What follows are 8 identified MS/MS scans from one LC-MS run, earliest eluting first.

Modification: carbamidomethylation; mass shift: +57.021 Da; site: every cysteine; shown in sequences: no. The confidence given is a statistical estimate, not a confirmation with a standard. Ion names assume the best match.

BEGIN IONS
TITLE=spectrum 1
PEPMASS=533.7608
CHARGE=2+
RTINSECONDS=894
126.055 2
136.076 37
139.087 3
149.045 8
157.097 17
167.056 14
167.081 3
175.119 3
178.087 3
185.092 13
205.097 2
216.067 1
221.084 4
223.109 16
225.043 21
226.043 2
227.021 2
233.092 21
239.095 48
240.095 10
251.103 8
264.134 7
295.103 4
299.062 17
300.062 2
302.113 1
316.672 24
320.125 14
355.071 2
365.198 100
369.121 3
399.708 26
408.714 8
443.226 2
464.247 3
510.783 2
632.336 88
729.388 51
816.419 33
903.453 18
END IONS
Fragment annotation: imm(Y) = 136.076, SP-CO internal = 157.097, SP-H2O internal = 167.081, y1 = 175.119, SP internal = 185.092, a2 = 223.109, b2-H2O = 233.092, b2 = 251.103, y6++ = 316.672, b3-H2O = 320.125, y7++ = 365.198, y8-H2O++ = 399.708, y8++ = 408.714, y9-H2O++ = 443.226, y4 = 464.247, y6 = 632.336, y7 = 729.388, y8 = 816.419, y9 = 903.453
Interpretation: YSSPPASTTR - 99%
Observed mass: 1065.507 Da; Residues whose order the peaks leave open: P5-A6, S7-T9

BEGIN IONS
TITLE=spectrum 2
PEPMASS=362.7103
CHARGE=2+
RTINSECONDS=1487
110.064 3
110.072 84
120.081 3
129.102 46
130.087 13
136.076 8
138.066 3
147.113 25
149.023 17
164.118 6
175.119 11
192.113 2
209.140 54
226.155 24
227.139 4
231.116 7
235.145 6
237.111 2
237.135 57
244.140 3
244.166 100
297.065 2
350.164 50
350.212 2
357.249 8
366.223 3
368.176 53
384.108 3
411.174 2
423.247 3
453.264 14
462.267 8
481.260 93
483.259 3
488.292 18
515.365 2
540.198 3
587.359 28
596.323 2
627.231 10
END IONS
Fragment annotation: imm(H) = 110.072, y1-H2O = 129.102, y1-NH3 = 130.087, y1 = 147.113, a2 = 209.140, y2-H2O = 226.155, y2-NH3 = 227.139, VM internal = 231.116, b2 = 237.135, y2 = 244.166, b3-H2O = 350.164, y3 = 357.249, b3 = 368.176, a4 = 453.264, b4 = 481.260, y4 = 488.292, y5 = 587.359
Interpretation: HVMLPK - 99%
Observed mass: 723.406 Da; Residues whose order the peaks leave open: none

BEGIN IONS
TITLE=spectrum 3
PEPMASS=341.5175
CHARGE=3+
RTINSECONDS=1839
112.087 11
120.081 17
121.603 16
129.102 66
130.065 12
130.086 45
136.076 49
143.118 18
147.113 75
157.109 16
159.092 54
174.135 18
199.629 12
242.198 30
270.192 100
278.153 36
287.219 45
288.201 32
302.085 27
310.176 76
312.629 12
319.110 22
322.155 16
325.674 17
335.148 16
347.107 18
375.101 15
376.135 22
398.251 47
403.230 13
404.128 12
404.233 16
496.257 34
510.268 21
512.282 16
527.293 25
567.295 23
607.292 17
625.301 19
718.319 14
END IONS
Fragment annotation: imm(R-NH3) = 112.087, y1-H2O = 129.102, y1-NH3 = 130.086, imm(Y) = 136.076, y1 = 147.113, imm(W) = 159.092, b3++ = 199.629, a2 = 242.198, b2 = 270.192, y2 = 310.176, b3 = 398.251, y3 = 496.257, b4-NH3 = 510.268, b4 = 527.293, y4-H2O = 607.292, y4 = 625.301
Interpretation: RLQEWYK - 98%
Observed mass: 1021.531 Da; Residues whose order the peaks leave open: R1-L2

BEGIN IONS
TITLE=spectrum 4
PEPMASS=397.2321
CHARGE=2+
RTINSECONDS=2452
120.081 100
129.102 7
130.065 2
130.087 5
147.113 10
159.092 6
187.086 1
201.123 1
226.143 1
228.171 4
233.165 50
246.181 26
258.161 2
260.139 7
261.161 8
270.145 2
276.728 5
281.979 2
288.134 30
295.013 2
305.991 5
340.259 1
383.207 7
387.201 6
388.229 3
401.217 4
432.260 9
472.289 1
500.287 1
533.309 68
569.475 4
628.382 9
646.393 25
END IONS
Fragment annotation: imm(F) = 120.081, y1-H2O = 129.102, y1-NH3 = 130.087, y1 = 147.113, imm(W) = 159.092, y2-H2O = 228.171, a2 = 233.165, y2 = 246.181, TW-CO internal = 260.139, b2 = 261.161, TW internal = 288.134, LTW-H2O internal = 383.207, TWV internal = 387.201, prec-H2O++ = 388.229, LTW internal = 401.217, y3 = 432.260, LTWV internal = 500.287, y4 = 533.309, y5-H2O = 628.382, y5 = 646.393
Interpretation: FLTWVK - 99%
Observed mass: 792.450 Da; Residues whose order the peaks leave open: none

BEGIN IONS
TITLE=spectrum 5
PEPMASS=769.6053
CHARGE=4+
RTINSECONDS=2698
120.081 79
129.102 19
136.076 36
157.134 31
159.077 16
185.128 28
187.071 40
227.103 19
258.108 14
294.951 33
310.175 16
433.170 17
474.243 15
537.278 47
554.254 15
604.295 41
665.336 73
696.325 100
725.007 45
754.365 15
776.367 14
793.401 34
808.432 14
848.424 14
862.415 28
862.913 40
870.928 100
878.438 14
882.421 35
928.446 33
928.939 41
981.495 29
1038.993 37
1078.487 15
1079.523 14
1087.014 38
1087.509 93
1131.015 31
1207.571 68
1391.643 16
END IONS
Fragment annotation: imm(F) = 120.081, imm(Y) = 136.076, a2 = 159.077, b2 = 187.071, PE internal = 227.103, b3 = 258.108, PGYD internal = 433.170, y4 = 537.278, y5 = 665.336, y18+++ = 725.007, y6-NH3 = 776.367, y6 = 793.401, y14-NH3++ = 862.415, y14-NH3++ M+1 = 862.913, y14++ = 870.928, y15++ = 928.446, y18-NH3++ = 1078.487, y18++ = 1087.014, y18++ M+1 = 1087.509
Interpretation: GEASETLQSPGYDPSRPESFFQQSFQR - 90%
Observed mass: 3074.392 Da; Residues whose order the peaks leave open: G1-E2, S4-S9, P10-Y12, P14-F21, S24-R27

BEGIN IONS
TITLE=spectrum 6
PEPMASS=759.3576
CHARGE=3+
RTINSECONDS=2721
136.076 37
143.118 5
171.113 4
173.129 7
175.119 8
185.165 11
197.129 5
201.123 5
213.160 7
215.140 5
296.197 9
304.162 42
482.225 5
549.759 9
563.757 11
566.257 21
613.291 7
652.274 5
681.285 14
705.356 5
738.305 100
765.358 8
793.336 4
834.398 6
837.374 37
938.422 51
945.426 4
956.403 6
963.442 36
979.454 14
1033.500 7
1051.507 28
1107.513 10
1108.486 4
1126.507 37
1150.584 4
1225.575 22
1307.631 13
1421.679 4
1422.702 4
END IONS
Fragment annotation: imm(Y) = 136.076, a2 = 143.118, b2 = 171.113, TV-CO internal = 173.129, y1 = 175.119, VL-CO internal = 185.165, LT-H2O internal = 197.129, TV internal = 201.123, VL internal = 213.160, LT internal = 215.140, y2 = 304.162, b8++ = 482.225, b9++ = 563.757, y4 = 566.257, b10++ = 613.291, y5 = 681.285, b6 = 705.356, y6 = 738.305, b7 = 834.398, y7 = 837.374, y8 = 938.422, b8-H2O = 945.426, b8 = 963.442, y9-H2O = 1033.500, y9 = 1051.507, b9-H2O = 1108.486, b9 = 1126.507, y10 = 1150.584, b10 = 1225.575
Interpretation: AVNKEYEEYVLTVGDFDER - 99%
Observed mass: 2275.051 Da; Residues whose order the peaks leave open: A1-V2, N3-Y6, F16-D17

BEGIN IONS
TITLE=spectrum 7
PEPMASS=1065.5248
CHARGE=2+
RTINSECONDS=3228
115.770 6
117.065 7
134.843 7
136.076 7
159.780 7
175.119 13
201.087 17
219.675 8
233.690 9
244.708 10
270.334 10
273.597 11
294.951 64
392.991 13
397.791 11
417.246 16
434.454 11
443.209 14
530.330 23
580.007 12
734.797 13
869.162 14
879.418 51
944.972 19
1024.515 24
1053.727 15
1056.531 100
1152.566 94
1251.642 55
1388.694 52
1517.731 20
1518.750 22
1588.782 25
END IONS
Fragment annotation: imm(Y) = 136.076, y1 = 175.119, AE internal = 201.087, y3 = 417.246, b4 = 443.209, y4 = 530.330, b8 = 879.418, y8 = 1024.515, prec-H2O++ = 1056.531, y9 = 1152.566, y10 = 1251.642, y11 = 1388.694, y12 = 1517.731, y13 = 1588.782
Interpretation: ELAEVAEHVQYMAELIER - 99%
Observed mass: 2129.035 Da; Residues whose order the peaks leave open: E1-E4, Y11-E14, I16-E17

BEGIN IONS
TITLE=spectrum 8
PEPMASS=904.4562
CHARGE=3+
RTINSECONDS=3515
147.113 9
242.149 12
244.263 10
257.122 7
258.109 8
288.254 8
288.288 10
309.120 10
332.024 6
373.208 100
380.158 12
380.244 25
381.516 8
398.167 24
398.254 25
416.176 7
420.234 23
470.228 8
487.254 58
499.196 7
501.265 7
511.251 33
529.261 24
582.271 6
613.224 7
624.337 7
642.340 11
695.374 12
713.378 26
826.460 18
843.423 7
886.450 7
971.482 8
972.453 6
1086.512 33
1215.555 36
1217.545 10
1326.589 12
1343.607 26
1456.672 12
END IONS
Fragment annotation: y1 = 147.113, LQ internal = 242.149, b3 = 258.109, y3 = 373.208, b5-H2O = 398.167, b5 = 416.176, y4-NH3 = 470.228, y4 = 487.254, a6 = 501.265, b6-H2O = 511.251, b6 = 529.261, b7-H2O = 624.337, b7 = 642.340, b8-H2O = 695.374, b8 = 713.378, b9 = 826.460, y7 = 843.423, y8 = 971.482, y9 = 1086.512, y10 = 1215.555, y11-NH3 = 1326.589, y11 = 1343.607, y12 = 1456.672
Interpretation: EAGSALLALQQTALQEDQENINPEK selected as M+1 - 90%
Observed mass: 2710.347 Da (M+1 peak); Residues whose order the peaks leave open: E1-G3, S4-A5, Q10-A13, E19-I21, P23-E24

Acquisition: Taxonomy: Homo sapiens. Cleavage enzyme: trypsin. Dissociation method: HCD.